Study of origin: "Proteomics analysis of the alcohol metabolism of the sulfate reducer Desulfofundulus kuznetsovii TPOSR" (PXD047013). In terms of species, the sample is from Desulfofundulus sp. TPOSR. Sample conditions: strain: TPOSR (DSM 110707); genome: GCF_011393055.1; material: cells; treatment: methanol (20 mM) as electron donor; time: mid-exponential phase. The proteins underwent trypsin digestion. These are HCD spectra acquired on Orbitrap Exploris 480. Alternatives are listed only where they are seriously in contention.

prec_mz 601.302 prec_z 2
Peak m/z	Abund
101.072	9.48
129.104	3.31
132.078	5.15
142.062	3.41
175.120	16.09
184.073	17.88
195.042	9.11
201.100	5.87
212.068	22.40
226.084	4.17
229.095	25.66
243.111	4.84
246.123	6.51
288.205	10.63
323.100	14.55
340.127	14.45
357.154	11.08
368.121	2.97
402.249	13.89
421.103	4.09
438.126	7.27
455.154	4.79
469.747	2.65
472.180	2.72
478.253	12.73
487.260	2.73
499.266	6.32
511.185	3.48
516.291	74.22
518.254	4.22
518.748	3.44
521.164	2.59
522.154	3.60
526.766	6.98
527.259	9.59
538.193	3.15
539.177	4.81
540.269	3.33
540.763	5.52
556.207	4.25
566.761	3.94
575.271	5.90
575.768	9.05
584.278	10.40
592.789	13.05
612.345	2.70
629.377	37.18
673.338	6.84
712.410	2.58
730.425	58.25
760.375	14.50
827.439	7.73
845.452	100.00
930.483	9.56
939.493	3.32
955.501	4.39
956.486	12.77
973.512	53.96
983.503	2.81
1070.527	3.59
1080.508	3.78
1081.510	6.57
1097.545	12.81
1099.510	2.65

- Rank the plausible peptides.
  NNQDTINNIR [confident]

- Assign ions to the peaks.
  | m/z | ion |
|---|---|
| 175.120 | y1 |
| 288.205 | y2 |
| 402.249 | y3 |
| 516.291 | y4 |
| 629.377 | y5 |
| 730.425 | y6 |
| 845.452 | y7 |
| 973.512 | y8 |
| 487.260 | y8++ |
| 229.095 | b2 |
| 357.154 | b3 |
| 472.180 | b4 |
| 499.266 | y4-NH3 |
| 612.345 | y5-NH3 |
| 712.410 | y6-H2O |
| 827.439 | y7-H2O |
| 955.501 | y8-H2O |
| 956.486 | y8-NH3 |
| 478.253 | y8-H2O++ |
| 1070.527 | y9-NH3 |
| 212.068 | b2-NH3 |
| 340.127 | b3-NH3 |
| 455.154 | b4-NH3 |
| 556.207 | b5-NH3 |
| 201.100 | a2 |
| 592.789 | p-NH3++ |
| 243.111 | int(NQ) |
| 101.072 | Q immonium |

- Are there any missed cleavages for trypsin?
  Zero missed sites.

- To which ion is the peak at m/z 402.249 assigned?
  The ion observed at m/z 402.249 is y3. It represents the last 3 residues (NIR), charge 1+.